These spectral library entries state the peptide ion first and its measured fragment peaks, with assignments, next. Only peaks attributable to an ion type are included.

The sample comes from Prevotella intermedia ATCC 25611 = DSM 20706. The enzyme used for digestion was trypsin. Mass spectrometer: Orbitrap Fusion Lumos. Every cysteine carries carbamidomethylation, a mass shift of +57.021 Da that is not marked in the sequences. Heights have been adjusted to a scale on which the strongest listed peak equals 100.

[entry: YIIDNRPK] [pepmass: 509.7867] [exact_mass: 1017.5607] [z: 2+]
mz        int %     assignment
=============================
84.0804   2.8       imm K-NH3
86.0960   20.7      imm L/I
129.1019  9.2       y1-H2O
130.0859  2.6       y1-NH3
136.0753  49.8      imm Y
147.1124  5.8       y1
244.1653  2.6       y2
249.1595  89.1      a2
257.6583  1.5       y4(2+)
271.1512  1.2       int. NR
277.1544  22.5      b2
371.7138  11.0      y6(2+)
386.1779  2.1       int. DNR
400.2664  1.6       y3
428.2560  7.5       y7(2+)
497.2832  2.4       y4-NH3
499.2622  6.3       int. IDNR
514.3094  34.0      y4
612.3108  2.3       y5-NH3
629.3361  33.5      y5
724.4094  2.0       y6-H2O
725.3956  5.1       y6-NH3
742.4204  100.0     y6
775.4023  1.3       b6
855.5041  8.4       y7
END
Est. probability: 0.99

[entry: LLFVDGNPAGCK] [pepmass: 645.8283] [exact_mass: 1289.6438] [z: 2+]
mz        int %     assignment
=============================
120.0805  53.9      imm F
129.1020  9.6       y1-H2O
130.0861  3.4       y1-NH3
147.1126  6.9       y1
199.1803  100.0     a2
212.1028  2.6       int. NP
215.1025  3.9       int. VD
219.1491  41.2      int. FV-CO
226.1191  2.6       int. PAG
227.1753  89.1      b2
233.1647  8.5       int. LF-CO
247.1440  15.6      int. FV
261.1595  10.5      int. LF
287.0984  3.4       int. DGN
307.1431  10.3      y2
362.1707  6.7       int. FVD
364.1649  18.1      y3
374.2439  22.4      b3
386.1492  4.0       int. PAGC
435.2024  3.7       y4
532.2548  76.4      y5
629.2699  3.0       y6-NH3
703.3195  38.5      y7
800.3364  3.0       y8-H2O
801.3257  4.1       y8-NH3
818.3455  89.6      y8
917.4141  54.6      y9
1047.4617 2.6       y10-NH3
1064.4813 60.3      y10
1177.5667 4.6       y11
END
Est. probability: 0.99

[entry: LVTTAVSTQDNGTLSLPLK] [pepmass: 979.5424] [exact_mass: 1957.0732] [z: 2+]
mz        int %     assignment
=============================
129.1019  14.3      y1-H2O
130.0859  7.4       y1-NH3
147.1124  25.4      y1
173.0917  10.1      int. TA
183.1489  9.1       int. LP-CO
185.0918  16.2      int. TT-H2O
185.1647  26.9      a2
203.1025  6.6       int. TT
211.1443  7.0       int. LP
213.1596  32.4      b2
256.1293  35.8      int. TTA-H2O
260.1967  8.3       y2
274.1398  17.1      int. TTA
296.1963  14.2      b3-H2O
314.2073  12.6      b3
357.2497  76.6      y3
373.2084  27.0      int. VTTA
397.2442  19.8      b4-H2O
468.2816  32.8      b5-H2O
470.3338  15.4      y4
486.2921  24.8      b5
557.3646  26.7      y5
670.4532  11.2      y6
828.5182  15.0      y8
942.5613  14.1      y9
1057.5889 34.1      y10
1185.6459 13.8      y11
1286.6910 33.8      y12
1373.7251 100.0     y13
1472.7932 38.1      y14
1543.8230 9.2       y15
END
Est. probability: 0.99

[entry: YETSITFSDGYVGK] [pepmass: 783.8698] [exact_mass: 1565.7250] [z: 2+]
mz        int %     assignment
=============================
120.0804  8.6       imm F
129.1017  57.1      y1-H2O
130.0858  20.4      y1-NH3
136.0752  88.6      imm Y
147.1123  51.7      y1
157.0966  15.3      int. VG
204.1337  28.5      y2
265.1178  77.1      a2
293.1129  82.4      b2
303.2021  24.4      y3
376.1502  10.9      b3-H2O
394.1602  20.9      b3
423.1503  10.5      int. SDGY
463.1823  22.9      b4-H2O
466.2651  8.7       y4
523.2872  39.8      y5
594.2758  8.2       b5
638.3144  19.2      y6
725.3454  46.4      y7
872.4136  43.3      y8
973.4603  100.0     y9
1086.5443 24.1      y10
1173.5746 21.2      y11
1274.6212 41.1      y12
END
Est. probability: 0.99

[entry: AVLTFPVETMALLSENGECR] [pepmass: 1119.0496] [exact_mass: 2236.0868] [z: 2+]
mz        int %     assignment
=============================
120.0804  5.2       imm F
143.1175  10.3      a2
169.1332  6.5       int. PV-CO
171.1124  18.6      b2
197.1283  10.4      int. PV
284.1965  9.3       b3
326.1707  6.6       int. PVE
335.1504  10.7      y2
344.1955  7.0       int. FPV
367.2337  25.1      b4-H2O
385.2444  12.2      b4
514.3019  10.7      b5-H2O
851.3306  27.9      y7
964.4122  24.4      y8
1077.4917 15.3      y9
1148.5350 17.3      y10
1279.5795 8.3       y11
1380.6219 20.3      y12
1509.6637 17.2      y13
1608.7262 8.7       y14
1705.7844 100.0     y15
END
Est. probability: 0.99